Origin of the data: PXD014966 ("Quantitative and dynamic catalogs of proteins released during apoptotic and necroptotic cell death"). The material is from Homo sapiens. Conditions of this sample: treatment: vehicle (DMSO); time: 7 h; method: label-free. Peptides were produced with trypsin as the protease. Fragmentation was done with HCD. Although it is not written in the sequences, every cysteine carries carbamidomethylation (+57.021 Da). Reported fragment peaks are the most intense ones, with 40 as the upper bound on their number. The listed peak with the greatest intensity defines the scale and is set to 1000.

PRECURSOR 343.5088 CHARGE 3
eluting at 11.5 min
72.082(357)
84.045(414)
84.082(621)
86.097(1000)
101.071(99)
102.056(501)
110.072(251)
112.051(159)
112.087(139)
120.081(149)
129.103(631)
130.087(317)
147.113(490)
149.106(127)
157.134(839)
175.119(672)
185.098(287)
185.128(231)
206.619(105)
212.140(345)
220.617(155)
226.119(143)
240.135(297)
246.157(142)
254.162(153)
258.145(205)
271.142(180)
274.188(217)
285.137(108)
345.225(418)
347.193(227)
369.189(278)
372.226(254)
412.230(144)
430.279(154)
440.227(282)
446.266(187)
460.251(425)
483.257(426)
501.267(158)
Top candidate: PRDAEDAVR (confidence 0.99)
Calculated monoisotopic mass: 1027.5047 Da | Precursor error: -0.1 ppm | Share of listed intensity explained: 37% | Bonds covered: 7 of 8 | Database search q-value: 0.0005 | Species: Homo sapiens
Explained peaks:
* 72.082 = imm(V)
* 84.045 = imm(E-18)
* 102.056 = imm(E)
* 112.087 = imm(R-17)
* 175.119 = y1
* 185.098 = b3^2
* 220.617 = b4^2
* 254.162 = b2
* 274.188 = y2
* 285.137 = b5^2
* 345.225 = y3
* 369.189 = b3
* 412.230 = a4
* 440.227 = b4
* 460.251 = y4